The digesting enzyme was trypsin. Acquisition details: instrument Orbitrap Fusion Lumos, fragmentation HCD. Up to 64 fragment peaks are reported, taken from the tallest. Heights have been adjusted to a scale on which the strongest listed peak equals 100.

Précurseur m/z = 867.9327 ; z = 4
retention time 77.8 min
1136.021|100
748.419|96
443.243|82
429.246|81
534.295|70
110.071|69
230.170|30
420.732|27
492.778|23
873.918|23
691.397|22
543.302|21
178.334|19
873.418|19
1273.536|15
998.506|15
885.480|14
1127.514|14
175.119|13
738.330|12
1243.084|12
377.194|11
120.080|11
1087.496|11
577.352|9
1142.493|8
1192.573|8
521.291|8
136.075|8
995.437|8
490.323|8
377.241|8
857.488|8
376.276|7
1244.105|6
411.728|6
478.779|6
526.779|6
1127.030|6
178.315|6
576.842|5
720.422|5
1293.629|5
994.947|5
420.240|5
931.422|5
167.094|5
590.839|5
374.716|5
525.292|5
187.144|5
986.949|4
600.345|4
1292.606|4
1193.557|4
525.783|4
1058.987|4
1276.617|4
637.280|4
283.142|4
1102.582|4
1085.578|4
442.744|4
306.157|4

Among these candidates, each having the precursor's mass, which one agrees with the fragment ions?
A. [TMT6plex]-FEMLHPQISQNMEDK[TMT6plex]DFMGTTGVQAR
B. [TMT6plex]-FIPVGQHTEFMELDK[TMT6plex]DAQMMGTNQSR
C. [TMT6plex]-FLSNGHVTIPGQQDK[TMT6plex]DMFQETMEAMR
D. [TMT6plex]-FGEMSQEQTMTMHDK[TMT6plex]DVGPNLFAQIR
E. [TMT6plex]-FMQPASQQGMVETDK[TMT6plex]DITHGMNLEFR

Option C: [TMT6plex]-FLSNGHVTIPGQQDK[TMT6plex]DMFQETMEAMR. A count of matched b and y ions gives 3 for A, 3 for B, 26 for C, 2 for D and 2 for E.

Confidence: 99%
Fragment assignments: 110.071 Imm-H, 120.080 Imm-F, 175.119 y1, 230.170 cleaved tag, 283.142 int(PGQ), 306.157 y2, 377.194 y3, 377.241 b1, 443.243 b6^2, 490.323 b2, 492.778 b7^2, 534.295 b8-H2O^2, 543.302 b8^2, 577.352 b3, 590.839 b9-H2O^2, 637.280 y5, 691.397 b4, 720.422 a5, 738.330 y6, 748.419 b5, 857.488 a6, 873.418 y12^2, 873.918 y12^2 isotope, 885.480 b6, 994.947 y14^2, 995.437 y8, 1058.987 y15^2, 1085.578 b8, 1087.496 y16^2, 1127.030 y17-H2O^2, 1127.514 y17-NH3^2, 1136.021 y17^2, 1142.493 y9, 1192.573 y18^2, 1243.084 y19^2, 1273.536 y10, 1292.606 y20^2